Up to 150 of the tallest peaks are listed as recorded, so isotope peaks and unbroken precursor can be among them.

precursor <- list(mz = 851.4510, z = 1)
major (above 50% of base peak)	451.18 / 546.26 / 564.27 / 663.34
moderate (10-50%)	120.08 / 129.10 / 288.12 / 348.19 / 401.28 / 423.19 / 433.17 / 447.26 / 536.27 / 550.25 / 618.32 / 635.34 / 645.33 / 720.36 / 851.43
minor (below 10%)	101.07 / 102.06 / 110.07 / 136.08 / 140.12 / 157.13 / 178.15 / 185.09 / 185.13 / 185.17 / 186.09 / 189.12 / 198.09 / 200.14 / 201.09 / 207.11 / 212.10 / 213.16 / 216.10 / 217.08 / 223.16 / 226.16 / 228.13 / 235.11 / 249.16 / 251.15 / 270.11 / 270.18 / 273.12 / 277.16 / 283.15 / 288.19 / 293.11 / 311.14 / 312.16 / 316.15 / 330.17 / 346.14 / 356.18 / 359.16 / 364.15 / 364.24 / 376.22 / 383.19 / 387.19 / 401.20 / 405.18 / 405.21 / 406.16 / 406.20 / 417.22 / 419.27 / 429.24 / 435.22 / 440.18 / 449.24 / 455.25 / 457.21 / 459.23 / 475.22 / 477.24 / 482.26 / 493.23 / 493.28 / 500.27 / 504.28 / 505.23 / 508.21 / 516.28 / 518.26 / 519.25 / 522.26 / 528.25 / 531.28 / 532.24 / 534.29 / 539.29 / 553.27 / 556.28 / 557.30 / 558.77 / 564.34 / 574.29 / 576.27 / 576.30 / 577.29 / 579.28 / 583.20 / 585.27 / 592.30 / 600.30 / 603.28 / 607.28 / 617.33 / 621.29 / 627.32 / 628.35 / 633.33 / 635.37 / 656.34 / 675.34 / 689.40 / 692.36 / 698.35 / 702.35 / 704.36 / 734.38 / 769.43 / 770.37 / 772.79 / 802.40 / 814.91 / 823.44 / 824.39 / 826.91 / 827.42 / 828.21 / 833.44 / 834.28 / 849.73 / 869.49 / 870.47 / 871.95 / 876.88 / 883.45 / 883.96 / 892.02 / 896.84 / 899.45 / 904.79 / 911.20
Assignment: SEAYLVGL (confident, 99%)
Precursor mass error: +0.1 ppm; Bond coverage: 6 of 7; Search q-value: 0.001
Peaks accounted for:
102.06	immonium E
136.08	immonium Y
185.17	int. LV-CO
189.12	y2
201.09	int. EA
207.11	int. AY-CO
213.16	int. LV
217.08	b2
235.11	int. AY
249.16	int. YL-CO
270.18	y3-H2O
277.16	int. YL
288.12	b3
288.19	y3
346.14	int. EAY-H2O
348.19	int. AYL
364.15	int. EAY
376.22	int. YLV
401.28	y4
423.19	a4
433.17	b4-H2O
447.26	int. AYLV
451.18	b4
477.24	int. EAYL
536.27	a5
546.26	b5-H2O
564.27	b5
564.34	y5
635.34	a6
635.37	y6
645.33	b6-H2O
663.34	b6
692.36	a7
702.35	b7-H2O
720.36	b7
833.44	precursor-H2O

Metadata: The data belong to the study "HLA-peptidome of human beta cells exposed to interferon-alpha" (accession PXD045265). The sample analysed here came from Homo sapiens. Sample conditions: strain: ECN90 beta-cell line; material: pancreatic beta cells; treatment: interferon-alpha; fraction: even HPLC fractions pool. Keep in mind that nobody digested this sample with a protease before measuring it. The peptides were measured on Q Exactive HF.